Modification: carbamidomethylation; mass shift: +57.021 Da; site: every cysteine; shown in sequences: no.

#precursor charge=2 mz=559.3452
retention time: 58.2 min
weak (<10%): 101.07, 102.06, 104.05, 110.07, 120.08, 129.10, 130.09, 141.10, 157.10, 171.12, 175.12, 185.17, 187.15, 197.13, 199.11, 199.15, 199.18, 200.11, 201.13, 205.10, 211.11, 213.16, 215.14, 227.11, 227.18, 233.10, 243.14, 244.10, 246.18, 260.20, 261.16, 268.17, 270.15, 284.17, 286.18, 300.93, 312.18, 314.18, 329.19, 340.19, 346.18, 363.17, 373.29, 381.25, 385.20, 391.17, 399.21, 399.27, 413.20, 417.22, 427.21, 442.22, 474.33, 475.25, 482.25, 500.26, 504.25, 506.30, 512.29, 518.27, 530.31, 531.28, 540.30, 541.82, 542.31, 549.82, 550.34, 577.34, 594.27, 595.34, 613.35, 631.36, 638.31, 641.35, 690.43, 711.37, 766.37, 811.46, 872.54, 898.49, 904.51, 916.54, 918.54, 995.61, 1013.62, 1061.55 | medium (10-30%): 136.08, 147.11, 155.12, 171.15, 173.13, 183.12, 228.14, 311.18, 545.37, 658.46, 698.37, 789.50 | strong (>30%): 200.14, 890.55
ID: NLTMLATIIK
Confidence in the match: 99%
Modifications: none
Calculated mass: 1116.6577 Da
Share of listed intensity explained: 51%
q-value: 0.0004
Measured neutral mass: 1116.676 Da
Peaks accounted for: 104.05 imm. M, 129.10 y1-H2O, 130.09 y1-NH3, 147.11 y1, 187.15 int(LT-CO), 197.13 int(LT-H2O), 199.18 int(II-CO), 200.14 a2, 205.10 int(TM-CO), 211.11 b2-NH3, 215.14 int(LT), 227.18 int(II), 228.14 b2, 233.10 int(TM), 260.20 y2, 268.17 int(LAT-H2O), 286.18 int(LAT), 311.18 b3-H2O, 329.19 b3, 346.18 int(LTM), 373.29 y3, 399.27 int(LATI), 417.22 int(TMLA), 442.22 b4-H2O, 474.33 y4, 545.37 y5, 550.34 p-H2O²⁺, 658.46 y6, 789.50 y7, 872.54 y8-H2O, 890.55 y8
Looks chimeric with: IGADFLYSLGTLHDR, charge 3, m/z 559.97; its peaks: 171.12 b2, 175.12 y1, 427.21 y3, 504.25 b5, 540.30 y4, 641.35 y5, 698.37 y6, 811.46 y7, 898.49 y8, 1061.55 y9

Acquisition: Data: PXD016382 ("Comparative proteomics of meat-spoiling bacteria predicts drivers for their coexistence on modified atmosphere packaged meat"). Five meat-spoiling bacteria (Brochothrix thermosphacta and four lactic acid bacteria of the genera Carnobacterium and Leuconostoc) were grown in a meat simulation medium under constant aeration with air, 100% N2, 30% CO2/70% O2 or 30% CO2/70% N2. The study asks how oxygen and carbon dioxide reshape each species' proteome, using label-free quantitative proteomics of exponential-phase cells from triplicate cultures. The sample: material: bacterial cells; medium: meat simulation medium; time: exponential growth phase. Protease: trypsin. Recorded with HCD fragmentation (instrument: Q Exactive HF-X).